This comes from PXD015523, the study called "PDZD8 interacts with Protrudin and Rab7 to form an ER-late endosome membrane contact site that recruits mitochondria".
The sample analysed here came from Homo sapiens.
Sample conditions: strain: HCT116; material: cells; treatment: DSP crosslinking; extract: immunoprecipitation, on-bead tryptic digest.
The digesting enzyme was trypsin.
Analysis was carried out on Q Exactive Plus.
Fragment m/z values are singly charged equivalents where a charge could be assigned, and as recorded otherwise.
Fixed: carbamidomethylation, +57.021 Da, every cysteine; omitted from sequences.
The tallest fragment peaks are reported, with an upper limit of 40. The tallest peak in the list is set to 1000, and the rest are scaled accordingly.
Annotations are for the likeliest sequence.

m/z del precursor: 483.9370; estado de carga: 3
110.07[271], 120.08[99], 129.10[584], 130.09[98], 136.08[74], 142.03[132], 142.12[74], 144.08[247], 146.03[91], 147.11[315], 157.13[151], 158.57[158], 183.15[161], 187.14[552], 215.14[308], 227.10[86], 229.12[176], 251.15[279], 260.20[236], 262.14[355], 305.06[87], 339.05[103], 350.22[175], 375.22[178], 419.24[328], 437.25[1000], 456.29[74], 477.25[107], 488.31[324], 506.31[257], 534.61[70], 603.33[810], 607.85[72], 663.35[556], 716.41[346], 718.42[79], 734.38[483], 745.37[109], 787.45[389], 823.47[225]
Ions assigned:
110.07,H immonium
129.10,y1-H2O
130.09,y1-NH3
147.11,y1
227.10,int. PE
229.12,int. LD
251.15,b2
262.14,y2
350.22,b3
375.22,y3
419.24,b4-H2O
437.25,b4
488.31,y4
603.33,y5
663.35,b6
716.41,y6
734.38,b7
787.45,y7
Match: HLVSPEALDLLDK (prob. 99%)
Calculated mass: 1448.7875 Da; Error: +1.2 ppm; Protein match: Casein kinase II subunit alpha' (CSNK2A2, P19784); Protein positions: 292-304; Organism: Homo sapiens; Precursor neutral mass: 1448.789 Da; Order not shown by the fragments: H1-L2, P5-E6